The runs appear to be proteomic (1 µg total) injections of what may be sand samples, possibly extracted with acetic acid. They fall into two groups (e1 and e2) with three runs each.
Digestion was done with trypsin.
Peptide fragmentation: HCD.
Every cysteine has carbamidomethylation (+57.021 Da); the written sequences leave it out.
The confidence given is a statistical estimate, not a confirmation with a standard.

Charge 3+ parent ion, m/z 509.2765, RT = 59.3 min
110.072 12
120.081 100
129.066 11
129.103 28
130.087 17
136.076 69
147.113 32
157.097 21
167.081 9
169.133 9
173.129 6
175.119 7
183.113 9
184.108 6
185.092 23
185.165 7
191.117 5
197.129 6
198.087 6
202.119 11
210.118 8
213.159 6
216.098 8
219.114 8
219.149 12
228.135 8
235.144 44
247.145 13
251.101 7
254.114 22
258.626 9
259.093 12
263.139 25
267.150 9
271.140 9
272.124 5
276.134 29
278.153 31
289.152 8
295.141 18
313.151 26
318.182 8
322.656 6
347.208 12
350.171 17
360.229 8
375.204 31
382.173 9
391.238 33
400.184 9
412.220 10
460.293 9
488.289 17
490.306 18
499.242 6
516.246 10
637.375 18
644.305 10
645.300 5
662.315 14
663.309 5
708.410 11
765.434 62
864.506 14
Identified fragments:
147.113: y(1)
278.153: y(2)
391.238: y(3)
490.306: y(4)
637.375: y(5)
708.410: y(6)
765.434: y(7)
864.506: y(8)
263.139: b(2)
350.171: b(3)
662.315: b(6)
129.103: y(1)-18
130.087: y(1)-17
516.246: b(5)-18
644.305: b(6)-18
235.144: a(2)
129.066: int(GA)
157.097: int(VG)
167.081: int(SP-18)
185.092: int(SP)
185.165: int(VL-28)
191.117: int(AF-28)
198.087: int(SQ-18)
213.159: int(VL)
216.098: int(SQ)
219.114: int(AF)
219.149: int(FV-28)
228.135: int(QV)
247.145: int(FV)
251.101: int(YS)
254.114: int(SPS-18)
272.124: int(SPS)
276.134: int(GAF)
295.141: int(PSQ-18)
313.151: int(PSQ)
318.182: int(AFV)
360.229: int(FVL)
375.204: int(VGAF)
400.184: int(SPSQ)
412.220: int(PSQV)
120.081: Imm-F
136.076: Imm-Y
Sequence: VYSPSQVGAFVLMK
Match probability: 99%
Mods: none | Molecular formula: C71H112N16O19S | Monoisotopic mass: 1524.8010 Da | Mass error: +4.3 ppm | Precursor neutral mass: 1524.808 Da